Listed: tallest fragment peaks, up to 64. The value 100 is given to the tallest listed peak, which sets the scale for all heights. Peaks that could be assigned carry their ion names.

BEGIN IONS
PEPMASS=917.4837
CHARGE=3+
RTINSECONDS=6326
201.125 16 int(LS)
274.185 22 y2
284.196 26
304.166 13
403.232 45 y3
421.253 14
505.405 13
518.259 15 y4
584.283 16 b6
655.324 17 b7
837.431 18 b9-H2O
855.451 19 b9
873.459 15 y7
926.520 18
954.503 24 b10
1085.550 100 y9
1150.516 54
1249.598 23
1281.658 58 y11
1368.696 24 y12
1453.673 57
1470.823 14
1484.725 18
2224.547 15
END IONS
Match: RNAGGQALSVLTVDSPVPDELLDEVR
ID confidence: highly likely, 90%
Modifications: none
Chemical formula: C117H196N34O42
Theoretical neutral mass: 2749.4246 Da
Precursor mass error: +1.7 ppm
Share of listed intensity explained: 59%
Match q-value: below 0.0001

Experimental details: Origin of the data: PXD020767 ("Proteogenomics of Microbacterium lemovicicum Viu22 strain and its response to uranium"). The sample was sourced from Microbacterium sp. LEw-1055. The sample: strain: Viu22. Enzyme: trypsin. Note that the instrument was Q Exactive HF.